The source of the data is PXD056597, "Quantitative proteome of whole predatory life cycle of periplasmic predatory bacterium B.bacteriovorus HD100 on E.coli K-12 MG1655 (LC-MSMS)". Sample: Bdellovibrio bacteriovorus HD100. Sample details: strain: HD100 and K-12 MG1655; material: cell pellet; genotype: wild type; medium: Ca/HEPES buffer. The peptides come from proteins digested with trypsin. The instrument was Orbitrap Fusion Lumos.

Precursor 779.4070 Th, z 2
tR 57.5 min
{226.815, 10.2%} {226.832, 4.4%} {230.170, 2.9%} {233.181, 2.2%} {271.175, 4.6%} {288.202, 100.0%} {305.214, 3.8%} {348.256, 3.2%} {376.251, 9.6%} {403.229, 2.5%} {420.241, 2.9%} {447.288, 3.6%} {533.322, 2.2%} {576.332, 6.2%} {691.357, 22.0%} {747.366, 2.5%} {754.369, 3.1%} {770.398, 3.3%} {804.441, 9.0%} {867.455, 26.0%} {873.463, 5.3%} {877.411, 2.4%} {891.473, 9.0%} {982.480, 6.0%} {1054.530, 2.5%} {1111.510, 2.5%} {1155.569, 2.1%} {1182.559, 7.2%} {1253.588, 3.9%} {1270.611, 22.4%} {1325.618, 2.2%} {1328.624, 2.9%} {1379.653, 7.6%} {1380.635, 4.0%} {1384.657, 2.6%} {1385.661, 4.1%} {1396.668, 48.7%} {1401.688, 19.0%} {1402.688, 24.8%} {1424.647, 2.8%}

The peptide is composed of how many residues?
11 residues long.

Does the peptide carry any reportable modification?
Yes. Present: a TMTpro tag on the N-terminus.

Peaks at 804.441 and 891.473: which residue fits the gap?
The separation is 87.032, consistent with serine (S) at residue mass 87.032.

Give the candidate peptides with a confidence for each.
{"[+304.2071]-AAEDLSYTDIR": 0.99}

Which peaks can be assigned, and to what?
271.175 -> y2-NH3; 288.202 -> y2; 305.214 -> intact tag; 348.256 -> a1; 376.251 -> b1; 403.229 -> y3; 447.288 -> b2; 576.332 -> b3; 691.357 -> b4; 754.369 -> y6; 770.398 -> precursor-H2O++; 804.441 -> b5; 867.455 -> y7; 873.463 -> b6-H2O; 891.473 -> b6; 982.480 -> y8; 1054.530 -> b7; 1182.559 -> y10; 1270.611 -> b9